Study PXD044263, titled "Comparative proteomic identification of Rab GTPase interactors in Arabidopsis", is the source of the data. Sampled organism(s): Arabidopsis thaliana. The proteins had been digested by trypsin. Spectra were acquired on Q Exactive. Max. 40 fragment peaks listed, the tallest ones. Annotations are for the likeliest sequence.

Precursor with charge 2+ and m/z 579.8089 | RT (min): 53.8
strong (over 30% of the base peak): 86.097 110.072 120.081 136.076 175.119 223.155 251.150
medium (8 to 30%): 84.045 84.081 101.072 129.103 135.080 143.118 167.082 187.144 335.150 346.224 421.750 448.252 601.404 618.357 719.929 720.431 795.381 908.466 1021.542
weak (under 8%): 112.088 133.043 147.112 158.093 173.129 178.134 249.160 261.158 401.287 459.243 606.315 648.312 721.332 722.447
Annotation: 175.12 y1 | 335.15 y2 | 648.31 y5 | 795.38 y6 | 908.47 y7 | 1021.54 y8 | 251.15 b2 | 158.09 y1-17 | 346.22 b3-18 | 223.16 a2 | 261.16 int(LF) | 84.05 Imm-E-18 | 86.10 Imm-L/I | 110.07 Imm-H | 112.09 Imm-R-17 | 120.08 Imm-F | 133.04 Imm-C(cam)
Likeliest peptide: HLLFLAEC(+57.02)R
Conf.: confident
PTMs: carbamidomethylation on C8
Molecular formula: C52H83N15O13S
Calculated monoisotopic mass: 1157.6015 Da
Bond coverage: 6 of 8
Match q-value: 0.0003
Neutral mass: 1157.603 Da
Order not fixed by the main ion series: L5-E7